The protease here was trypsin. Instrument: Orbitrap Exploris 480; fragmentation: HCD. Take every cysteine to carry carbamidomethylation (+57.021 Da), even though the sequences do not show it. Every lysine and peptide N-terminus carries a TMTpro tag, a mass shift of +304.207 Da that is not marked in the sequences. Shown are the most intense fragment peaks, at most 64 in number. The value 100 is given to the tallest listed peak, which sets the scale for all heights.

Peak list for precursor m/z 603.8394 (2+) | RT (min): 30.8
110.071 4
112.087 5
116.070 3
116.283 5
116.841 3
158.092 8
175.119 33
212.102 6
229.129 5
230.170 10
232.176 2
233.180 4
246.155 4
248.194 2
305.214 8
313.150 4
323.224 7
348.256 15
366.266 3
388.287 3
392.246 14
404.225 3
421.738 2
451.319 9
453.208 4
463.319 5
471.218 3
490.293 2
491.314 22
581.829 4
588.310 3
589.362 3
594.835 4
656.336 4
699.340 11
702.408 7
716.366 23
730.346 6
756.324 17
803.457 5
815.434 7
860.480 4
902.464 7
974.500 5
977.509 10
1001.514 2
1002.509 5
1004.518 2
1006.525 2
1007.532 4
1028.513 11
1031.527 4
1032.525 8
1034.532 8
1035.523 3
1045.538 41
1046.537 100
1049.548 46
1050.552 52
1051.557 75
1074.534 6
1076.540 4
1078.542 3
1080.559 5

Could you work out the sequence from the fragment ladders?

Charge 2+ and m/z 603.8394 put the neutral mass of the precursor at 1205.664 Da.

Take water plus a proton (19.018) as the start and read the y series from the C-terminus:
y1 175.119: +156.101 = R
y2 246.155: +71.036 = A
y4 404.225: +158.070 = a mass that would fit A + S, or G + T
y? 716.366: +312.141 = an open gap
y? 815.434: +99.068 = V
Delta mass, final y ion to intact peptide (MH+): 391.24 = S with the terminal +304.21

b series from the N-terminal end, starting value H+ (1.007):
b1 392.246: +391.239 = S with the terminal +304.21
b2 491.314: +99.068 = V
b4 702.408: +211.094 = a mass that would fit N + P
b5 803.457: +101.049 = T
b6 860.480: +57.023 = G
Going from the last b ion to the whole peptide (MH+ minus water): 328.18 = an open gap

Given the precursor mass, the b ion at 860.480 and the y ion at 246.155 break bonds that are 101.04 apart: T

Reading, N- to C-terminus: SV<gap 211.094>TGTAR (unresolved stretches are given as masses).

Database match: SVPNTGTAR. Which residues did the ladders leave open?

211.094 Da is PN, whose residues add up to 211.096.
Total: 1205.669 Da calculated, 1205.664 Da from the precursor.

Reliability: 0.99
Peak annotations: 112.087 (R-NH3 immonium), 158.092 (y1-NH3), 175.119 (y1), 229.129 (y2-NH3), 246.155 (y2), 305.214 (cleaved tag), 313.150 (int. PNT), 392.246 (b1), 404.225 (y4), 463.319 (a2), 471.218 (int. PNTGT), 491.314 (b2), 594.835 (prec-H2O++), 699.340 (y7-NH3), 702.408 (b4), 716.366 (y7), 803.457 (b5), 815.434 (y8), 860.480 (b6)